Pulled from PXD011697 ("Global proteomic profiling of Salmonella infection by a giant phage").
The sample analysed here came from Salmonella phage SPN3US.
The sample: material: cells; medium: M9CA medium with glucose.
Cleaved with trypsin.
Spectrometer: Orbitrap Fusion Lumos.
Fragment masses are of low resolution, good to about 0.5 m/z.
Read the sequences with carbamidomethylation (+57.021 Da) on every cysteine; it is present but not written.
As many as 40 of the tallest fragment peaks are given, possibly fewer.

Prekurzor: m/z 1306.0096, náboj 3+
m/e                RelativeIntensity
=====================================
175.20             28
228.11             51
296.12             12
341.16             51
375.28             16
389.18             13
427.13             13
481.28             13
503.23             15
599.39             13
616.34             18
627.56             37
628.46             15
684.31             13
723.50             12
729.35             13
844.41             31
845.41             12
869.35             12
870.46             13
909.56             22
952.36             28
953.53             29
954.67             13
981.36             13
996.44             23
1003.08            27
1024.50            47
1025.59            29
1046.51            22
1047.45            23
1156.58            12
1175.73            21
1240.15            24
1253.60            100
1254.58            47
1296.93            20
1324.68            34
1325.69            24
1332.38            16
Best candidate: LNLFQLSAHPGIVQEGYDETDEIAPGAALGSLLLSVR, carrying a sodium ion in place of a proton (+21.982 Da) at an undetermined site
Estimated confidence: 40%
Ions assigned:
- 175.20: y1
- 844.41: y8
- 1156.58: y12
- 1253.60: y13
- 627.56: y13²⁺
- 1324.68: y14
- 228.11: b2
- 341.16: b3
- 616.34: b5
- 729.35: b6
- 1024.50: b9
- 1003.08: b18²⁺
- 1175.73: b21²⁺
- 1240.15: b22²⁺
- 1296.93: b23²⁺
- 1332.38: b24²⁺
- 599.39: b5-NH3
- 869.35: b8-H2O
- 870.46: b8-NH3
- 996.44: a9
- 845.41: y8+i
- 1025.59: b9+i
- 1254.58: y13+i
- 1325.69: y14+i